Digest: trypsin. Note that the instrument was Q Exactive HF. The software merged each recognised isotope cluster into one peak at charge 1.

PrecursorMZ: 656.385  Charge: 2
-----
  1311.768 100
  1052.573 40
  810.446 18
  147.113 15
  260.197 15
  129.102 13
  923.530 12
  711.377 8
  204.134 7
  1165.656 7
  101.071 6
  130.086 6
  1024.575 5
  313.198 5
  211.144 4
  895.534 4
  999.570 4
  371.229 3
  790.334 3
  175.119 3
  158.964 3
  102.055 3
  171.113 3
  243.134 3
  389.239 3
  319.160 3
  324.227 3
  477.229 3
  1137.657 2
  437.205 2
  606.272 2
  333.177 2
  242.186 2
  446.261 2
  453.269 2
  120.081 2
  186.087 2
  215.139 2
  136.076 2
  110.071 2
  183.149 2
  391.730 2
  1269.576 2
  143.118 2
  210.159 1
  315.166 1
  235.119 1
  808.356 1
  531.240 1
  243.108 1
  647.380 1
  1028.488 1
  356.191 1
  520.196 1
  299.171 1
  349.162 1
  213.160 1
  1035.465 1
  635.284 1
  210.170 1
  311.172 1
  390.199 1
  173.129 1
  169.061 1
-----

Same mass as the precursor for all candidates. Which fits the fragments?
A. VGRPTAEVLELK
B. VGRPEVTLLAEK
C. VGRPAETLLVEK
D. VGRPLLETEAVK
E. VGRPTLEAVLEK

The answer is A, VGRPTAEVLELK. b and y ions matched to peaks: 11 for A, 4 for B, 6 for C, 5 for D and 6 for E.

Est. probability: 0.99
Peak identities: 147.113 = y1; 260.197 = y2; 389.239 = y3; 999.570 = y9; 313.198 = b3; 711.377 = b7; 356.191 = b7^2; 810.446 = b8; 923.530 = b9; 1052.573 = b10; 1165.656 = b11; 130.086 = y1-NH3; 242.186 = y2-H2O; 371.229 = y3-H2O; 1137.657 = y10-H2O; 129.102 = a2; 895.534 = a9; 1024.575 = a10; 647.380 = prec-H2O^2; 1311.768 = prec; 213.160 = int(VL); 215.139 = int(LE-CO); 243.134 = int(LE); 102.055 = immonium E